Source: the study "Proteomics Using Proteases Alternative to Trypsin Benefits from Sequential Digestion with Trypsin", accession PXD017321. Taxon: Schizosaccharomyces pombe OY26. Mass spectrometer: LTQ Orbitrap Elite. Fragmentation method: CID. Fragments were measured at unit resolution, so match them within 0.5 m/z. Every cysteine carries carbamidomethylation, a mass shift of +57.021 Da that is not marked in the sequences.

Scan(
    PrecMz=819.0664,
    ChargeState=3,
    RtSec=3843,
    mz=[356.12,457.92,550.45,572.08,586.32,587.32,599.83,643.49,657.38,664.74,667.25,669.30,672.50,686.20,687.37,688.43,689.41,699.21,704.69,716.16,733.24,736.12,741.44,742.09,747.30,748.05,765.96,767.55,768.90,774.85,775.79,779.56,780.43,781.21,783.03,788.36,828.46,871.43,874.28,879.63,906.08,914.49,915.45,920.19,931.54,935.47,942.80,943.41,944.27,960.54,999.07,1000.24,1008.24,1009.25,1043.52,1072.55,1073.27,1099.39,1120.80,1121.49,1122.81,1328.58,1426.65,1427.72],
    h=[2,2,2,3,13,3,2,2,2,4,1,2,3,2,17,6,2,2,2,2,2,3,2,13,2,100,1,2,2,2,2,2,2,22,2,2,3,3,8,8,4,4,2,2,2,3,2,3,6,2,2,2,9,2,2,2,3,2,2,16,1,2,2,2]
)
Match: DVPEEKEEEVEVEVKTPNARE
Posterior probability: 0.99
Modifications: none
Formula: C103H167N27O42
Precursor error: +0.5 ppm
Explained intensity: 67%
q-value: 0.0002
Source protein: Putative leucine--tRNA ligase, cytoplasmic (lrs1, Q10490)
Species: Schizosaccharomyces pombe
Peak annotations:
586.32: y5
687.37: y6
914.49: y8
1043.52: y9
572.08: y10++
686.20: y12++
879.63: y15++
943.41: y16++
1008.24: y17++
672.50: y17+++
1072.55: y18++
1121.49: y19++
748.05: y19+++
781.21: y20+++
657.38: b11++
935.47: b16++
999.07: y17-H2O++
587.32: y5 13C
688.43: y6 13C
915.45: y8 13C